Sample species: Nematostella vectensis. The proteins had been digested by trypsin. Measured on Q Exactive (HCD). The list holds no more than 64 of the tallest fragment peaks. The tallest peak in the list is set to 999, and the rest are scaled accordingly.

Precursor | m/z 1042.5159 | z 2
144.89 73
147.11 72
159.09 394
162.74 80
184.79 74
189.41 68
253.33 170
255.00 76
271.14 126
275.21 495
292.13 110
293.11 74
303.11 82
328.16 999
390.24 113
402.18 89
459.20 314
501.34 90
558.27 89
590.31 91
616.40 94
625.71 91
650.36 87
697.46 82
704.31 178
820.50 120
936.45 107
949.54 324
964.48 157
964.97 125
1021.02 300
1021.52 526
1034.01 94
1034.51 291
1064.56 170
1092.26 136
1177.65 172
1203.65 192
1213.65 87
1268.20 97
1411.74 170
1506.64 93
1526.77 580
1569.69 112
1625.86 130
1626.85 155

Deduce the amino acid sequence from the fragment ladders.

The precursor at m/z 1042.5159 with charge 2+ has a neutral mass of 2083.017 Da.

The y series is read from the C-terminus and starts from water plus a proton (19.018):
y1 147.11: +128.09 = K
y2 275.21: +128.10 = K
y3 390.24: +115.03 = D
y5 616.40: +226.16 = possibly L/I + L/I
y7 820.50: +204.10 = a gap, perhaps F + G
y8 949.54: +129.04 = E
y9 1064.56: +115.02 = D
y10 1177.65: +113.09 = L/I
y12 1411.74: +234.09 = a gap, perhaps A + Y, or F + S
y13 1526.77: +115.03 = D
y14 1625.86: +99.09 = V
What is left from the last y ion to MH+: 458.16 = residues left unassigned

b series (read from the N-terminus; start 1.007, a proton):
b(n) 271.14: +270.13 = a gap, perhaps N + R
b(n) 328.16: +57.02 = G
b(n) 459.20: +131.04 = M
b(n) 558.27: +99.07 = V

The steps fix <gap 270.13>GMVD<gap 234.09>LDE<gap 204.10><gap 226.16>DKK, where a mass stands for residues that they leave open. I and L are not distinguished.

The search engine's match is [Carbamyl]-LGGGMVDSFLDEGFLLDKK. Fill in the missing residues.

270.13 = [Carbamyl]-LGG (calculated 270.133)
234.09 = SF (calculated 234.100)
204.10 = GF (calculated 204.090)
226.16 = LL (calculated 226.168)
The whole peptide comes to 2083.030 Da, against 2083.017 measured.

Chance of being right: 0.90
Peaks accounted for: 147.11 is y1; 275.21 is y2; 390.24 is y3; 616.40 is y5; 820.50 is y7; 949.54 is y8; 1064.56 is y9; 1177.65 is y10; 1411.74 is y12; 1526.77 is y13; 1625.86 is y14; 964.48 is y18^2; 271.14 is b3; 328.16 is b4; 459.20 is b5; 558.27 is b6; 1034.01 is p-NH3^2; 303.11 is internal-GGGM; 1626.85 is y14 iso1